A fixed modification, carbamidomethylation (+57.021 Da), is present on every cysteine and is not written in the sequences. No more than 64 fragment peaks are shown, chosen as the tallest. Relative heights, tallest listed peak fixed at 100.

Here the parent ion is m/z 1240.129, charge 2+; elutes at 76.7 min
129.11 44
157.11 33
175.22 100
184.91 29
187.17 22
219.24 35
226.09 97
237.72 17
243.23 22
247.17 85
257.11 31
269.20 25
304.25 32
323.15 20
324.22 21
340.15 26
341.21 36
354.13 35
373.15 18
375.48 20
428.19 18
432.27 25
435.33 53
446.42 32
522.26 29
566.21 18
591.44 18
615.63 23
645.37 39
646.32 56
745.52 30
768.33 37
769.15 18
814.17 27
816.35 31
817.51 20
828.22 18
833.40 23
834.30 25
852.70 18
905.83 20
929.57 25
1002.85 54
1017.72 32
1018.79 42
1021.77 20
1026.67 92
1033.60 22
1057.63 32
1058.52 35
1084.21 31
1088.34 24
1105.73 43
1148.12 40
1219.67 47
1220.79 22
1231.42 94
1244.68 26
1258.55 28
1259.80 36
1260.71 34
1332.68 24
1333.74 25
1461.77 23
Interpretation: AIENPKDHLELGESLGLIDMER
Match confidence: near certain
PTMs: none | Monoisotopic mass: 2478.2424 Da | Explained intensity: 34% | Bonds covered: 12 of 21 | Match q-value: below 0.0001 | From protein: Serine--tRNA ligase (serS, A0R638) | Protein's organism: Mycolicibacterium smegmatis | Neutral mass: 2478.243 Da | Residues the ladder does not order: A1-I2, E3-N4, P5-D7, H8-L9, G12-E13, S14-L15, L17-D19
Ion assignments: y1 at 175.22 | y2 at 304.25 | y3 at 435.33 | y7 at 833.40 | y9 at 1033.60 | y11 at 1219.67 | y12 at 1332.68 | y13 at 1461.77 | y18²⁺ at 1026.67 | y20²⁺ at 1148.12 | b4 at 428.19 | b7 at 768.33 | b16²⁺ at 852.70 | y8-NH3 at 929.57 | a2 or y1-H2O at 157.11 | prec-H2O²⁺ at 1231.42 | b7 isotope at 769.15 | y11 isotope at 1220.79 | y12 isotope at 1333.74

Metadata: Sample from Mycolicibacterium smegmatis. Experimental condition: material: whole cells; medium: Middlebrook 7H9; time: mid-exponential phase (OD600 0.8); genotype: wild type. The protein sample was treated with trypsin for digestion. Analysis was carried out on Orbitrap Fusion. Fragment tolerance: 0.5 m/z.